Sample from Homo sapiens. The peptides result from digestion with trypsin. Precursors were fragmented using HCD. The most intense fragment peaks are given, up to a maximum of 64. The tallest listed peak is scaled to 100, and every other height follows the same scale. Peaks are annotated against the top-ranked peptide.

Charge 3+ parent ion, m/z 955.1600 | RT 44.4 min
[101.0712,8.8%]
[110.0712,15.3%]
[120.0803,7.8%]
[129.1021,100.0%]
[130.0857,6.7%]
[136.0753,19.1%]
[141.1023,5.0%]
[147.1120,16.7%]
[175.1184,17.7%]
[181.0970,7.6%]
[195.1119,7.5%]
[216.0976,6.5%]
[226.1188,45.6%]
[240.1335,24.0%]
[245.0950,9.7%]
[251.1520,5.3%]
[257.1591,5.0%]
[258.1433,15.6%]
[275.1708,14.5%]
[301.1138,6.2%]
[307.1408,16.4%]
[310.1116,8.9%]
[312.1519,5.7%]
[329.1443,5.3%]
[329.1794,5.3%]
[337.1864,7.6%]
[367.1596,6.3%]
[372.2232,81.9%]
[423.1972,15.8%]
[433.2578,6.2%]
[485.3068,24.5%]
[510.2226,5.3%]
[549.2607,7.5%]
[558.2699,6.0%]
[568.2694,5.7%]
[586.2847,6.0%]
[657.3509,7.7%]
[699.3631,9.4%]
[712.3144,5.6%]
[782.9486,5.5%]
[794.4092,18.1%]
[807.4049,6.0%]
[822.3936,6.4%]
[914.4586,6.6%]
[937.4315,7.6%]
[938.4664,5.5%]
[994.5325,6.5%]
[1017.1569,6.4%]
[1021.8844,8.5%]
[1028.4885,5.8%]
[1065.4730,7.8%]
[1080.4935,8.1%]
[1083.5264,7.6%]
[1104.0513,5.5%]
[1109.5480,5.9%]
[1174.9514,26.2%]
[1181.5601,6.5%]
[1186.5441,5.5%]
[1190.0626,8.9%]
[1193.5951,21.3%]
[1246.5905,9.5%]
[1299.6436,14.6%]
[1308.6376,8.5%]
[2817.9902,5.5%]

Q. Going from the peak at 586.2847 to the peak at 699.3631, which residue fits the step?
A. A difference of 113.0784 is observed; it matches leucine or isoleucine (L/I), residue mass 113.0841.

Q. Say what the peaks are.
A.
147.1120: y1 +K
275.1708: y2 +Q
372.2232: y3 +P
485.3068: y4 +I
657.3509: y6 +GD
794.4092: y7 +H
994.5325: y9 +SL
1308.6376: y12 +DAQ
258.1433: b2 +KE
329.1794: b3 +A
586.2847: b5 +QE
699.3631: b6 +L
914.4586: b8 +SQ
1028.4885: b9 +N
558.2699: b10++ +S
1186.5441: b11 +A
1299.6436: b12 +I
1104.0513: b20++
1190.0626: b22++ +GD
129.1021: y1-H2O
130.0857: y1-NH3
257.1591: y2-H2O
240.1335: b2-H2O
312.1519: b3-NH3
568.2694: b5-H2O
549.2607: b10-H2O++
1181.5601: b22-NH3++
216.0976: int. SQ
226.1188: int. PQ
310.1116: int. HGD
329.1443: int. EAQ
423.1972: int. LHGD
101.0712: Imm-Q
110.0712: Imm-H

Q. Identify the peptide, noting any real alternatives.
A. KEAQELSQNSAIKQDAQSLHGDIPQK
Match confidence: high
Alternatives: none in contention

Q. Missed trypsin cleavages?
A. Yes, 2: after K1 and K13.

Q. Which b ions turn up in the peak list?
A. b2, b3, b5, b6, b8, b9, b10, b11, b12, b20 and b22.

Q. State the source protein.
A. Nucleolar RNA helicase 2 (DDX21, Q9NR30), residues 449 to 474.

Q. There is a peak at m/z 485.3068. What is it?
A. mz=485.3068; ion=y4; description=the last 4 residues (IPQK), charge 1+